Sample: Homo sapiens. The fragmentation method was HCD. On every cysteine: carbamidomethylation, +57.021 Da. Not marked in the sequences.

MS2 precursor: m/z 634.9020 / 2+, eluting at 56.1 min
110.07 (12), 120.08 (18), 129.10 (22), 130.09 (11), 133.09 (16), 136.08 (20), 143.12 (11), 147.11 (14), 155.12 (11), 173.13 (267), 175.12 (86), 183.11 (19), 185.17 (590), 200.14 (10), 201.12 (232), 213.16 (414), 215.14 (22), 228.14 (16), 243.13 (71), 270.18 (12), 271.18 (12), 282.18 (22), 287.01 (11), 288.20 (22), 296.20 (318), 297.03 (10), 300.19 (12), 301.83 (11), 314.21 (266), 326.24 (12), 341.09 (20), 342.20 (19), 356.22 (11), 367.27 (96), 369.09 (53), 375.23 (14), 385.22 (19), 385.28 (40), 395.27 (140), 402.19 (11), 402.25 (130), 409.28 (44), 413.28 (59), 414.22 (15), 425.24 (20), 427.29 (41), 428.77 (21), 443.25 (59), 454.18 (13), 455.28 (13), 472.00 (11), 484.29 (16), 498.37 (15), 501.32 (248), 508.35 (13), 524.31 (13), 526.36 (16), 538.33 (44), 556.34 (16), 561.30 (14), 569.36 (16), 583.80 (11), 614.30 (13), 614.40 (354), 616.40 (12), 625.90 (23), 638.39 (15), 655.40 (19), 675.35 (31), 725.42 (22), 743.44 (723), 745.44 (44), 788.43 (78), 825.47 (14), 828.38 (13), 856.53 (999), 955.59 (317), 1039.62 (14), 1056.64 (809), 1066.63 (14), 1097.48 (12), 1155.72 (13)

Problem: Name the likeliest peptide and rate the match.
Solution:
1. LVTVLEIVNLR	0.99

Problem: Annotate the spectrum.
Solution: int(VT-CO) 173.13; y1 175.12; int(VT-H2O) 183.11; a2 185.17; int(NL-CO) 200.14; int(VT) 201.12; b2 213.16; int(LE-CO) 215.14; int(NL) 228.14; int(LE) 243.13; y2-NH3 271.18; int(VTV-H2O) 282.18; y2 288.20; b3-H2O 296.20; int(VTV) 300.19; b3 314.21; int(VLE) 342.20; int(LEI) 356.22; y3-NH3 385.22; a4 385.28; b4-H2O 395.27; y3 402.25; b4 413.28; y7^2 428.77; int(TVLE) 443.25; int(VLEI) 455.28; y4-NH3 484.29; a5 498.37; y4 501.32; b5-H2O 508.35; b5 526.36; y10-H2O^2 569.36; y5 614.40; precursor-H2O^2 625.90; b6 655.40; y6-H2O 725.42; y6 743.44; y7 856.53; y8 955.59; y9-NH3 1039.62; y9 1056.64; y10 1155.72

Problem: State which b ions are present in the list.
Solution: b2, b3, b4, b5 and b6.